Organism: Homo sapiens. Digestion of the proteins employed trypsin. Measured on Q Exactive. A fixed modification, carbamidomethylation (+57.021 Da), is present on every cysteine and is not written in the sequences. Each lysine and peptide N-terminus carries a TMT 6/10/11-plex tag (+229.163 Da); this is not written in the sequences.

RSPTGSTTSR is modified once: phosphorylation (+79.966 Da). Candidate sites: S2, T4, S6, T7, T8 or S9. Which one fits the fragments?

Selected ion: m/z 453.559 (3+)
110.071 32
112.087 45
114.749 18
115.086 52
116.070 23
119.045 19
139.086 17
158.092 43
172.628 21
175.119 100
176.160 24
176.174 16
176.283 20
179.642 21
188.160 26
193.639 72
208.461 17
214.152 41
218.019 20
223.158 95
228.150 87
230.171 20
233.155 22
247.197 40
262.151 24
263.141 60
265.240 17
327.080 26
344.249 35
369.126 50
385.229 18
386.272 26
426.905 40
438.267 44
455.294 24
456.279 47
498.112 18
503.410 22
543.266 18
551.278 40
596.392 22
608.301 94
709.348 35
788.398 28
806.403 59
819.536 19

Placement on S2 fits y(7) at 709.348 and y(8) at 806.403; placement on T4 does not. Evidence: y(5) at 551.278, y(6) at 608.301 and y(8) at 806.403. Fits S2. Does not fit S6. Looking at y(5) at 551.278, y(6) at 608.301 and y(8) at 806.403, the match is with S2, not with T7. Result: site S2, RS[+79.9663]PTGSTTSR.

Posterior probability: 99%
Explained peaks: immonium R-NH3 at 112.087, y(1)-NH3 at 158.092, y(1) at 175.119, b(1)++ at 193.639, b(2)-H3PO4++ at 228.150, cleaved tag at 230.171, y(2) at 262.151, b(1) at 386.272, b(2)-H3PO4 at 455.294, y(5) at 551.278, y(6) at 608.301, y(7) at 709.348, y(8)-H2O at 788.398, y(8) at 806.403